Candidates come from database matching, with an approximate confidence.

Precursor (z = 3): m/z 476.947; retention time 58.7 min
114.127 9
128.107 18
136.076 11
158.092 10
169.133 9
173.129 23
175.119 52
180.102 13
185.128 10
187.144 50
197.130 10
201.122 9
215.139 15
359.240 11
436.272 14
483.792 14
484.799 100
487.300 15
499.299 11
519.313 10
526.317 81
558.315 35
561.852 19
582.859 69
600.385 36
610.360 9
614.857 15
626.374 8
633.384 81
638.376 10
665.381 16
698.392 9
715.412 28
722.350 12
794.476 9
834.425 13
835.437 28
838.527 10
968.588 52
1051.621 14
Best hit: VTIM[Oxidation]PK[Dimethyl]DIQLAR [good, 90%]
Modified residues: oxidation on M4 and dimethylation on K6
Formula: C63H113N17O18S
Monoisotopic mass: 1427.8170 Da
Backbone bonds with an ion: 10 of 11
Measured neutral mass: 1427.819 Da
Fragment assignments: {"484.799": "y8^2+", "526.317": "y9-64^2+", "633.384": "y11-64^2+", "582.859": "y10-64^2+", "968.588": "y8", "175.119": "y1", "187.144": "TI-28 internal", "600.385": "y5", "558.315": "y9^2+", "715.412": "y6", "173.129": "a2", "665.381": "y11^2+", "487.300": "y4", "215.139": "TI internal", "614.857": "y10^2+", "436.272": "y7^2+", "1051.621": "y9-64", "359.240": "y3", "158.092": "y1-17", "197.130": "TI-18 internal", "185.128": "LA internal", "201.122": "b2", "610.360": "PK[Dimethyl]DIQ internal"}

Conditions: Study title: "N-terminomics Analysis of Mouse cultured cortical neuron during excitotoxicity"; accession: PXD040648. Sample organism: Mus musculus. The sample: strain: C57BL/6; material: primary cortical neurons (embryonic, 7 days in vitro); medium: neurobasal medium with B27; extract: N-terminal peptide enrichment (TAILS); fraction: fraction 2. The protein sample was treated with trypsin for digestion. Spectra were recorded on LTQ Orbitrap using HCD fragmentation.